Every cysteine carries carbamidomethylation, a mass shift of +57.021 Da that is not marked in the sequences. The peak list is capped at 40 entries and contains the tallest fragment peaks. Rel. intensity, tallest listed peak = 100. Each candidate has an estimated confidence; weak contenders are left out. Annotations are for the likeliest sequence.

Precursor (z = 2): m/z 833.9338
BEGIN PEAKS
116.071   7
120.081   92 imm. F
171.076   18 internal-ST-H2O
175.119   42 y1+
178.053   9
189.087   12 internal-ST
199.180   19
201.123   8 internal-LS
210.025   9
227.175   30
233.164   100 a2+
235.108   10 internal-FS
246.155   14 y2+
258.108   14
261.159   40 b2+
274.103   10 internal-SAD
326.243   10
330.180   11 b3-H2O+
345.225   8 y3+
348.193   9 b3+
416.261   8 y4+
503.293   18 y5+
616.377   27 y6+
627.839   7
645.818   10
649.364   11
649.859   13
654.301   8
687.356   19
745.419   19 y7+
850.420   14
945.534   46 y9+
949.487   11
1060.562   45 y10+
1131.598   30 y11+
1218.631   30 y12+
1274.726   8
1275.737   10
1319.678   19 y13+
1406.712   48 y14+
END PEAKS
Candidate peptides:
1. IFSTSADLSELSAVAR - firm
Chemical formula: C72H119N19O26
Calculated monoisotopic mass: 1665.8574 Da
Source protein: Protein Z-dependent protease inhibitor (Serpina10, Q62975)
Measured neutral mass: 1665.853 Da
Residues the ladder does not order: I1-F2, L8-S9

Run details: The analysed material came from Rattus norvegicus. The study defines the protein composition of scent marks deposited by female rats and compares it with voided urine and clitoral gland extracts to identify the tissue origin of scent proteins. Samples come from Brown Norway and Wistar Han laboratory females and from wild-caught females, and were analysed by label-free quantitative proteomics. The sample: method: nanoLC-MS/MS, data-dependent acquisition, label-free. Proteolysis: trypsin.